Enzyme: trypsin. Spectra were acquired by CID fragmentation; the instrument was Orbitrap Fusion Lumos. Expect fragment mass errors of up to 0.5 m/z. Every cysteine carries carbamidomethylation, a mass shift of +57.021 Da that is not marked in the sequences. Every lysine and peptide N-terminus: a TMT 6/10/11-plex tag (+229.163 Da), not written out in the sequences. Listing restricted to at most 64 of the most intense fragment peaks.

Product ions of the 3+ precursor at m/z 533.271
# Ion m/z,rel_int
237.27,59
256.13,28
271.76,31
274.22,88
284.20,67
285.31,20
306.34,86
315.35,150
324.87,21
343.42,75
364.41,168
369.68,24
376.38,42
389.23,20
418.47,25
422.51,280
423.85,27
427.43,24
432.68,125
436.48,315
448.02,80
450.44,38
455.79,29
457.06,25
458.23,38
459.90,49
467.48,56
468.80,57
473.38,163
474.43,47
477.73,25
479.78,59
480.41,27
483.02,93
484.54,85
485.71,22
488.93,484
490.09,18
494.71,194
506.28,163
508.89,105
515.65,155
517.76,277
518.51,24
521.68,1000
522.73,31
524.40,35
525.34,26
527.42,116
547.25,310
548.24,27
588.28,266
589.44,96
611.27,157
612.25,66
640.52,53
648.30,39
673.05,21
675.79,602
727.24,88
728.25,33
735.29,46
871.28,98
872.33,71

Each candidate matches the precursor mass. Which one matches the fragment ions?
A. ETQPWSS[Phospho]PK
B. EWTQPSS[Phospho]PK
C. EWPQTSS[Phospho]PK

A, ETQPWSS[Phospho]PK.

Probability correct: 99%
Annotated peaks: y3-H3PO4++ at 271.76, y4-H3PO4++ at 315.35, y4++ at 364.41, b5++ at 436.48, y2 at 473.38, y2 iso1 at 474.43, prec-H2O+++ at 527.42, b3 at 588.28, b3 iso1 at 589.44, y4 at 727.24, y4 iso1 at 728.25, b5 at 871.28